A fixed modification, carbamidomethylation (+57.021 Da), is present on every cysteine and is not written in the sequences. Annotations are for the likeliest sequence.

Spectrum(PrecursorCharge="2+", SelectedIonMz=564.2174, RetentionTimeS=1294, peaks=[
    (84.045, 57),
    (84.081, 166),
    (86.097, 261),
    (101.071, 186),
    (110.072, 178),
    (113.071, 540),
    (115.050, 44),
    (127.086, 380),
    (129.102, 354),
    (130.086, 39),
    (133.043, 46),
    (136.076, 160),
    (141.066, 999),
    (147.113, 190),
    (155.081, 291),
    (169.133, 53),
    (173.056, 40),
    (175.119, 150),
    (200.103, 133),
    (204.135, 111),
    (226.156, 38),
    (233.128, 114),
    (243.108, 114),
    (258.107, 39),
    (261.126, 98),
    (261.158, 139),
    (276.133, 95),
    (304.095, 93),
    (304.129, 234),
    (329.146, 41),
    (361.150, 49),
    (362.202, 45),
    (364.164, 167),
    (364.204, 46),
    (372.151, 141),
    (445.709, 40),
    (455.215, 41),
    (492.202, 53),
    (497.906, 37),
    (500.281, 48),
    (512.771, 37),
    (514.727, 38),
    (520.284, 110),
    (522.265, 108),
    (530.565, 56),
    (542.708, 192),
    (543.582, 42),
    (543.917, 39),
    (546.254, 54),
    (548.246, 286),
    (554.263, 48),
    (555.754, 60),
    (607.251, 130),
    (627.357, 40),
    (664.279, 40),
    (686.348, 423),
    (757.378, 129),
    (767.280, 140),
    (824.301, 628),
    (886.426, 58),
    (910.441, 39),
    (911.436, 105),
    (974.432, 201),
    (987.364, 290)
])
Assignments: {"84.045": "imm(E-H2O)", "84.081": "imm(K-NH3)", "113.071": "a1", "129.102": "y1-H2O", "130.086": "y1-NH3", "133.043": "imm(C(cam))", "136.076": "imm(Y)", "141.066": "b1", "147.113": "y1", "204.135": "y2", "276.133": "a2", "304.129": "b2", "361.150": "b3", "364.164": "y3", "607.251": "y5", "767.280": "y6", "824.301": "y7", "987.364": "y8"}
Potential peptides: {"(+43.01)-PYGCNECGK": 0.99}
Monoisotopic mass: 1126.4172 Da | Explained intensity: 47% | Backbone bonds with an ion: 7 of 8 | Stretches of unproven order: N5-E6

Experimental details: Source organism: Homo sapiens. Experimental condition: strain: U2OS; treatment: hydroxyurea; time: 24 h; extract: His10-SUMO-2 conjugate purification (denaturing). Protein cleavage by trypsin. Fragmentation was carried out by HCD.